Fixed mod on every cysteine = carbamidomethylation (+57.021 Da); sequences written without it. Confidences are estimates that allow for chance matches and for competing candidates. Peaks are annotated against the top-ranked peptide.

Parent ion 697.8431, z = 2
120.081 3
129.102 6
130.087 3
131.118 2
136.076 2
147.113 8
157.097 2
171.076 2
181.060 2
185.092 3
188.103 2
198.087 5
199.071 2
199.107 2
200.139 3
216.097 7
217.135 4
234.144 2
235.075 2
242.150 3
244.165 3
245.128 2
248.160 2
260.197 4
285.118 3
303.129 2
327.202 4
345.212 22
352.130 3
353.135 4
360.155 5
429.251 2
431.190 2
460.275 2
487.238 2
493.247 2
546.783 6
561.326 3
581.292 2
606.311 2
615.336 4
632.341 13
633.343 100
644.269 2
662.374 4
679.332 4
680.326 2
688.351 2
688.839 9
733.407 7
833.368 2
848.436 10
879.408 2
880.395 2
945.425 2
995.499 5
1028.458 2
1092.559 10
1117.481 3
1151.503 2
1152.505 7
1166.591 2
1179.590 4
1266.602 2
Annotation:
ion	m/z
y(1)	147.11
y(2)	260.20
y(4)	460.28
y(5)	561.33
y(6)	662.37
y(7)	733.41
y(8)	848.44
y(9)	995.50
y(10)	1092.56
y(10)^2+	546.78
y(11)	1179.59
y(12)	1266.60
b(2)	216.10
b(3)	303.13
y(1)-H2O	129.10
y(1)-NH3	130.09
y(11)-H2O^2+	581.29
b(2)-H2O	198.09
b(2)-NH3	199.07
b(3)-H2O	285.12
b(6)-H2O	644.27
b(11)-H2O	1117.48
a(2)	188.10
prec-H2O^2+	688.84
int PFD	360.16
int PFDA	431.19
immonium F	120.08
Assignment: QSSPFDATTAEIK, probability 99%
Formula: C60H95N15O23
Calculated mass: 1393.6725 Da
Error: -0.6 ppm
Protein match: Putative serine/threonine-protein kinase (AWC38_SpisGene21655, A0A2B4RCV4)
Species: Stylophora pistillata
Measured neutral mass: 1393.672 Da
Peptide ends: one end was not made by the enzyme

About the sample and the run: The peptides result from digestion with trypsin. MS2 fragmentation method: HCD.